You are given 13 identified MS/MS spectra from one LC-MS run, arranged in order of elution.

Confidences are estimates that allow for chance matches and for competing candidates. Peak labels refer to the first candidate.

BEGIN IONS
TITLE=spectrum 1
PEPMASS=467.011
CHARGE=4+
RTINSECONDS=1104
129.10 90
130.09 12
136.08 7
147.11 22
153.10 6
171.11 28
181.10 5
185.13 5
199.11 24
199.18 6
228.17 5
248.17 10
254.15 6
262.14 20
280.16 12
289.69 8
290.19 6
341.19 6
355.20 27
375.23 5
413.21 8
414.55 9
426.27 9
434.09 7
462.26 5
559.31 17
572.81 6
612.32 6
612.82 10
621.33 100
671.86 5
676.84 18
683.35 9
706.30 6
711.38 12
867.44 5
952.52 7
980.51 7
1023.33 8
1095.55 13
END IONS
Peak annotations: y1-H2O = 129.10, y1-NH3 = 130.09, y1 = 147.11, internal-PT-CO = 171.11, internal-PT-H2O = 181.10, internal-PT = 199.11, b2 = 228.17, y2 = 262.14, y5++ = 280.16, internal-PSR = 341.19, y3 = 375.23, internal-PSLD = 413.21, y12+++ = 414.55, b4 = 426.27, y4 = 462.26, y5 = 559.31, y11++ = 572.81, y12-H2O++ = 612.32, y12-NH3++ = 612.82, y12++ = 621.33, y13++ = 671.86, y14-H2O++ = 711.38
First choice: VKPTPTPSRPSGTPSLDK
Certainty: very high, 99%
Modifications: none
Chemical formula: C81H137N23O27
Share of listed intensity explained: 72%
Precursor neutral mass: 1864.015 Da

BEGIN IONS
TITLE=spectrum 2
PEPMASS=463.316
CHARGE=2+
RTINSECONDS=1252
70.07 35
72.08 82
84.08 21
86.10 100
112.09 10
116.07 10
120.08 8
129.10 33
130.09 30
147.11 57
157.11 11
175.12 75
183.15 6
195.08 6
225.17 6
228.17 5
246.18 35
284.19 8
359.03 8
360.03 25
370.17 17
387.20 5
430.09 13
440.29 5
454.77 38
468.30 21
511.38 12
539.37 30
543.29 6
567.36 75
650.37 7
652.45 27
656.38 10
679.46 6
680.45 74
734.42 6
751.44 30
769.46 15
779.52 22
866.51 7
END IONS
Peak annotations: imm P = 70.07, imm V = 72.08, imm K-NH3 = 84.08, imm L/I = 86.10, imm R-NH3 = 112.09, y1-H2O = 129.10, y1-NH3 = 130.09, y1 = 147.11, y2-H2O = 228.17, y2 = 246.18, b5++ = 284.19, b4 = 468.30, a5 = 539.37, b5 = 567.36, a6 = 652.45, b6 = 680.45, b7 = 779.52
First choice: RTPIVIVK
Certainty: very high, 98%
Modifications: none
Chemical formula: C43H80N12O10
Share of listed intensity explained: 67%
Precursor neutral mass: 924.617 Da

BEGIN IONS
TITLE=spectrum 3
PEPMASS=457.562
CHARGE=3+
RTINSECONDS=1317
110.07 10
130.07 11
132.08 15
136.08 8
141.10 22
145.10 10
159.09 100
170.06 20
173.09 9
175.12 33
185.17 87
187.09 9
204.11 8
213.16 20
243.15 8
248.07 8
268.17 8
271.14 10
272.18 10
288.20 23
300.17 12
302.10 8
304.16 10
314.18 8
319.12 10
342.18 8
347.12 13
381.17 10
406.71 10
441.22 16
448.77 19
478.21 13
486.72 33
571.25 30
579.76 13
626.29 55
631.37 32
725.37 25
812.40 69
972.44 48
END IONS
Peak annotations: imm H = 110.07, imm W = 159.09, y1 = 175.12, a2 = 185.17, b2 = 213.16, internal-C[Carbamidomethyl]S = 248.07, internal-LW-CO = 272.18, internal-LW = 300.17, y2 = 304.16, internal-WC[Carbamidomethyl]-CO = 319.12, internal-WC[Carbamidomethyl] = 347.12, y7++ = 406.71, y3 = 441.22, y8-NH3++ = 478.21, y8++ = 486.72, y9-NH3++ = 571.25, y9++ = 579.76, y6 = 725.37, y7 = 812.40, y8 = 972.44
First choice: VLWC[Carbamidomethyl]SVGQHER
Certainty: very high, 99%
Modifications: carbamidomethylation on C4
Chemical formula: C59H91N19O17S
Share of listed intensity explained: 65%
Precursor neutral mass: 1369.664 Da

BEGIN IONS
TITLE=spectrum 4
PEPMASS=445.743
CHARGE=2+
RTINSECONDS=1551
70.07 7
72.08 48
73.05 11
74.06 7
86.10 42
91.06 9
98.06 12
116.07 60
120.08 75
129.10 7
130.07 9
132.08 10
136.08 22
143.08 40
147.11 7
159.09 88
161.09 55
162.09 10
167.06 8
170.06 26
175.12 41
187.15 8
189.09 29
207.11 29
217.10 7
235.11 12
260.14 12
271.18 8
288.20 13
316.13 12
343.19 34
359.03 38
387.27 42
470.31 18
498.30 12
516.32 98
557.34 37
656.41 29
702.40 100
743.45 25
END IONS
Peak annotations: imm V = 72.08, imm T = 74.06, imm L/I = 86.10, imm W = 159.09, a2 = 161.09, y1 = 175.12, b2 = 189.09, y2-NH3 = 271.18, y2 = 288.20, internal-WE = 316.13, y5-NH3++ = 343.19, y3 = 387.27, y4-H2O = 498.30, y4 = 516.32, y5 = 702.40
First choice: STWEVIR
Certainty: very high, 99%
Modifications: none
Chemical formula: C40H63N11O12
Share of listed intensity explained: 54%
Precursor neutral mass: 889.471 Da

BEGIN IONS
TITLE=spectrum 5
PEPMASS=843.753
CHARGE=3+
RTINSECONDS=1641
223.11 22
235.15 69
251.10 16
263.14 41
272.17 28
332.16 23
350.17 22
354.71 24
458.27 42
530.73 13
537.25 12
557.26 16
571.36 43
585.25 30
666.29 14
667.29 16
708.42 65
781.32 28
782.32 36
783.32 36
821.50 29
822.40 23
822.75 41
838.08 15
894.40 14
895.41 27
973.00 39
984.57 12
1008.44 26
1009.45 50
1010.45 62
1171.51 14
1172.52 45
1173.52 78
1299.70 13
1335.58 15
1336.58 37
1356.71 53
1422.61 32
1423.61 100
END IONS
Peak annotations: y2 = 272.17, y6++ = 354.71, y4 = 458.27, b9++ = 530.73, a5 = 557.26, y5 = 571.36, b5 = 585.25, y6 = 708.42, y7 = 821.50, parent-NH3+++ = 838.08, b8-CH4SO = 895.41, y18++ = 973.00, y8 = 984.57, y12 = 1299.70, y13 = 1356.71
First choice: TM[Oxidation]QAHPYNTLGGSGNYLHLSVPR
Certainty: high, 90%
Modifications: oxidation on M2
Chemical formula: C110H169N33O34S
Share of listed intensity explained: 34%
Precursor neutral mass: 2528.237 Da
Likely interfering peptide: VYSYYNLDETC[Carbamidomethyl]TR, charge 2, m/z 842.37; its peaks: b2 = 263.14, b3 = 350.17, y4 = 537.25, y5 = 666.29, y6 = 781.32, y7 = 894.40, y8 = 1008.44, y9 = 1171.51

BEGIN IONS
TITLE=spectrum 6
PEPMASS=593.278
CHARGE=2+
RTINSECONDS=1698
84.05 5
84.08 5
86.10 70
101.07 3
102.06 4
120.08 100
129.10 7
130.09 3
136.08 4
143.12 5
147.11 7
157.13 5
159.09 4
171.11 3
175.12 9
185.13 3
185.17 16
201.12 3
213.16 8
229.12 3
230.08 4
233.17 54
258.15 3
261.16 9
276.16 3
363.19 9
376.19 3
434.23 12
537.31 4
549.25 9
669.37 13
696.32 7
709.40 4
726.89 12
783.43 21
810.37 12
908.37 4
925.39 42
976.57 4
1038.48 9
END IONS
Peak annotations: imm E-H2O = 84.05, imm K-NH3 = 84.08, imm L/I = 86.10, imm E = 102.06, imm F = 120.08, y1-H2O = 129.10, y1-NH3 = 130.09, y1 = 147.11, internal-LD-CO = 201.12, internal-LD = 229.12, internal-DN = 230.08, a2 = 233.17, y2-H2O = 258.15, b2 = 261.16, y2 = 276.16, y3 = 363.19, b3 = 376.19, y4 = 434.23, y5 = 549.25, y6 = 696.32, y7 = 810.37, y8-NH3 = 908.37, y8 = 925.39, y9 = 1038.48
First choice: FLDNFDASEK
Certainty: very high, 99%
Modifications: none
Chemical formula: C53H76N12O19
Share of listed intensity explained: 77%
Precursor neutral mass: 1184.541 Da

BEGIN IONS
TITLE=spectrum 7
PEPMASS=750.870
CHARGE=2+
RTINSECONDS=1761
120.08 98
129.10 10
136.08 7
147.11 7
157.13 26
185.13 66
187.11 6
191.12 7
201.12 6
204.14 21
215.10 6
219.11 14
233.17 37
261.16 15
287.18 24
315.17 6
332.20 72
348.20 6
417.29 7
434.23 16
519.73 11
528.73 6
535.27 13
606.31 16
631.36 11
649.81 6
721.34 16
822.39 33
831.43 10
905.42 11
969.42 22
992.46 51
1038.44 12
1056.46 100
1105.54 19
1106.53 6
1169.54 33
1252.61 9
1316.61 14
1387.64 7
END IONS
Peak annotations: imm F = 120.08, y1-H2O = 129.10, y1 = 147.11, a2 = 157.13, b2 = 185.13, y2-NH3 = 187.11, internal-AF-CO = 191.12, internal-LS = 201.12, y2 = 204.14, internal-AF = 219.11, internal-FL-CO = 233.17, internal-FL = 261.16, y3-H2O = 315.17, b3 = 332.20, internal-FLS = 348.20, y4 = 434.23, y10-H2O++ = 519.73, y10++ = 528.73, y5 = 535.27, y6 = 606.31, y12-H2O++ = 649.81, y7 = 721.34, y8 = 822.39, b8-CH4SO = 831.43, y9-CH4SO = 905.42, y9 = 969.42, y10-CH4SO = 992.46, y10-H2O = 1038.44, y10 = 1056.46, y11-CH4SO = 1105.54, y11 = 1169.54, y12-CH4SO = 1252.61, y12 = 1316.61, y13 = 1387.64
First choice: IAFLSM[Oxidation]TDATTEGK
Certainty: very high, 99%
Modifications: oxidation on M6
Chemical formula: C64H105N15O24S
Share of listed intensity explained: 93%
Precursor neutral mass: 1499.725 Da

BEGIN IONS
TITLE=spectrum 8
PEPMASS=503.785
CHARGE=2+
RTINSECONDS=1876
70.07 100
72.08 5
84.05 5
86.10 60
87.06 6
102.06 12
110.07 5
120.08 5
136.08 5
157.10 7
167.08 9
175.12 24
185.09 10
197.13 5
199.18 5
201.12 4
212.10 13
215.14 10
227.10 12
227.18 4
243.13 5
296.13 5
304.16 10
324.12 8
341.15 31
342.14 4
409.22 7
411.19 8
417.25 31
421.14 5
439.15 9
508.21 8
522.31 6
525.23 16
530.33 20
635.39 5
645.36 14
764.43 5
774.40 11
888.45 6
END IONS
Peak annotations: imm E-H2O = 84.05, imm L/I = 86.10, a1 = 102.06, imm Y = 136.08, y1 = 175.12, a2 = 215.14, b2 = 243.13, y3 = 409.22, y4 = 522.31, y5 = 635.39, y6 = 764.43
First choice: ELELIYAR
Certainty: very high, 99%
Modifications: none
Chemical formula: C46H75N11O14
Share of listed intensity explained: 28%
Precursor neutral mass: 1005.555 Da

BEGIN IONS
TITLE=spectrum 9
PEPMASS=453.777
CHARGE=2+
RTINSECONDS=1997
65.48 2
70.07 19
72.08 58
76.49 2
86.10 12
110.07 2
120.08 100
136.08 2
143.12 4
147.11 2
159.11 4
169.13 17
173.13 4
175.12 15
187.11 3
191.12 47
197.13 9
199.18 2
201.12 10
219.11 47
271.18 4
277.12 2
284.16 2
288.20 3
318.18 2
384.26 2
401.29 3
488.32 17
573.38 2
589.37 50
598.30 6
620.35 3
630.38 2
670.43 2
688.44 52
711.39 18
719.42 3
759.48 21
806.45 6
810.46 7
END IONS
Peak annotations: imm L/I = 86.10, imm F = 120.08, y1 = 175.12, b3 = 318.18, y4 = 488.32, y5 = 589.37, y7 = 759.48
First choice: FLGTLLSR
Certainty: high, 85%
Modifications: none
Chemical formula: C42H71N11O11
Share of listed intensity explained: 38%
Precursor neutral mass: 905.539 Da

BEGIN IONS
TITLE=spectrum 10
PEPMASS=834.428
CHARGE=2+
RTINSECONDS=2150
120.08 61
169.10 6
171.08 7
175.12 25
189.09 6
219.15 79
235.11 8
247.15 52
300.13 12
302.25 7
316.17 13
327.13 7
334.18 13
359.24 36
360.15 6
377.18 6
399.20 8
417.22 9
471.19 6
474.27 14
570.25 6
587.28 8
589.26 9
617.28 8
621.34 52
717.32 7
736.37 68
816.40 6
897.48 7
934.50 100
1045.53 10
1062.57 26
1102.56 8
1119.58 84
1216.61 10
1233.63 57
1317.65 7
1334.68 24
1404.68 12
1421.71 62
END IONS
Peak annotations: imm F = 120.08, internal-ST-H2O = 171.08, y1 = 175.12, internal-ST = 189.09, a2 = 219.15, internal-FS = 235.11, b2 = 247.15, internal-NGQ = 300.13, b3-H2O = 316.17, b3 = 334.18, y3 = 359.24, internal-STNG = 360.15, internal-NGQV = 399.20, b4-H2O = 417.22, y4 = 474.27, b6-NH3 = 589.26, y5 = 621.34, b7-NH3 = 717.32, y6 = 736.37, b8-NH3 = 816.40, y8 = 934.50, y9-NH3 = 1045.53, y9 = 1062.57, y10-NH3 = 1102.56, y10 = 1119.58, y11-NH3 = 1216.61, y11 = 1233.63, y12-NH3 = 1317.65, y12 = 1334.68, y13-NH3 = 1404.68, y13 = 1421.71
First choice: VFSTNGQVVDFDAIR
Certainty: very high, 99%
Modifications: none
Chemical formula: C74H114N20O24
Share of listed intensity explained: 94%
Precursor neutral mass: 1666.841 Da

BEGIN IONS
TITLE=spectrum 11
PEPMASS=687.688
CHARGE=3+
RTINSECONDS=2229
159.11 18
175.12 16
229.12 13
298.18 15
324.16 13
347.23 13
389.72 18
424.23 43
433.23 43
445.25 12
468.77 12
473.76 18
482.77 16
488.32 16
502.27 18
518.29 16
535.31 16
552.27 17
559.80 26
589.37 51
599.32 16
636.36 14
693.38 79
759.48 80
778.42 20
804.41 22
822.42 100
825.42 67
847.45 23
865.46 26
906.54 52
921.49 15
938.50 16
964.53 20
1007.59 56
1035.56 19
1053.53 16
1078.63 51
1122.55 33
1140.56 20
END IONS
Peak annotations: internal-ID = 229.12, b3 = 298.18, internal-PPE = 324.16, y3 = 347.23, b4 = 445.25, b5 = 502.27, y5-NH3 = 518.29, y5 = 535.31, internal-PPEID = 552.27, b6 = 599.32, y6 = 636.36, y7 = 693.38, y8-H2O = 804.41, y8 = 822.42, b8 = 825.42, y9 = 921.49, b9 = 938.50, b10 = 1053.53, b11-H2O = 1122.55, b11 = 1140.56
First choice: SPIFGPPEIDSVEGTSTSIK
Certainty: very high, 98%
Modifications: none
Chemical formula: C91H145N21O33
Share of listed intensity explained: 46%
Precursor neutral mass: 2060.042 Da

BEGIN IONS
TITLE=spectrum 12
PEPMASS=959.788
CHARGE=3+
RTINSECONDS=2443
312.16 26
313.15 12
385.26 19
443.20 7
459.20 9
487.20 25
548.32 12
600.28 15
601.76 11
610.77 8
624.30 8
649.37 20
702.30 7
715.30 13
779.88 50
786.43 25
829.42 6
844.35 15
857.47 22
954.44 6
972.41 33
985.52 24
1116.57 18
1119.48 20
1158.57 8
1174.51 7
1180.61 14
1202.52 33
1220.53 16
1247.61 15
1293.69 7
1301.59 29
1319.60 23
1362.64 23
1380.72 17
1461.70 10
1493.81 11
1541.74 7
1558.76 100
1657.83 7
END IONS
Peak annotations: internal-PVD = 312.16, y3 = 385.26, internal-PVDM = 443.20, a4 = 459.20, b4 = 487.20, y4 = 548.32, b5 = 600.28, b10-H2O++ = 601.76, b10++ = 610.77, y10++ = 624.30, y5 = 649.37, internal-PVDMMQ = 702.30, b6 = 715.30, y13++ = 779.88, y6 = 786.43, y14++ = 829.42, b7 = 844.35, y7 = 857.47, b8 = 972.41, y8 = 985.52, y9 = 1116.57, b9 = 1119.48, b10-H2O = 1202.52, b10 = 1220.53, y10 = 1247.61, b11-H2O = 1301.59, b11 = 1319.60, y11 = 1362.64, y12 = 1461.70, y13-NH3 = 1541.74, y13 = 1558.76, y14 = 1657.83
First choice: DSFHLDEQFTVPVDMMQAHTYPLR
Certainty: very high, 99%
Modifications: none
Chemical formula: C128H189N33O39S2
Share of listed intensity explained: 89%
Precursor neutral mass: 2876.342 Da

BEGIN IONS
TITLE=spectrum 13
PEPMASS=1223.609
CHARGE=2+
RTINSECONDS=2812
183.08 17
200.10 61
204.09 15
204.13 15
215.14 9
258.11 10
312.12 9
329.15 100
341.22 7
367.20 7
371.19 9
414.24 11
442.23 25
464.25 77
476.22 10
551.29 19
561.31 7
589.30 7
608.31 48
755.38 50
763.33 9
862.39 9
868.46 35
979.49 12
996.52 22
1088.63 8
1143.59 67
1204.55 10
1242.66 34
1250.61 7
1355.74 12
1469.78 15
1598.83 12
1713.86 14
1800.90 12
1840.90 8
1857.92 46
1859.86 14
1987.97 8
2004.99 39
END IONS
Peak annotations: b2-NH3 = 183.08, b2 = 200.10, y2 = 204.13, internal-QE = 258.11, b3-NH3 = 312.12, b3 = 329.15, y3 = 367.20, internal-QEI = 371.19, a4 = 414.24, b4 = 442.23, y4 = 464.25, y5 = 551.29, b5 = 589.30, y6 = 608.31, y7 = 755.38, y8 = 868.46, y9-NH3 = 979.49, y9 = 996.52, y10 = 1143.59, b11 = 1204.55, y11 = 1242.66, y12 = 1355.74, y13 = 1469.78, y14 = 1598.83, y15 = 1713.86, y16 = 1800.90, y17-NH3 = 1840.90, y17 = 1857.92, y18-NH3 = 1987.97, y18 = 2004.99
First choice: AQEIFGSDENLVFQLFGSPYGK
Certainty: very high, 99%
Modifications: none
Chemical formula: C113H164N26O35
Share of listed intensity explained: 89%
Precursor neutral mass: 2445.203 Da

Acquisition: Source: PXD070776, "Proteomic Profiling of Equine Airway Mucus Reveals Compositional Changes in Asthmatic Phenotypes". The sample was taken from Equus caballus. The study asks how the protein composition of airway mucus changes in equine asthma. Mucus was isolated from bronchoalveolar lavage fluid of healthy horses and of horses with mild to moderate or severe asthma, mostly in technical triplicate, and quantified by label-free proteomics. Enzyme: trypsin. Run on Q Exactive HF, fragmented with HCD.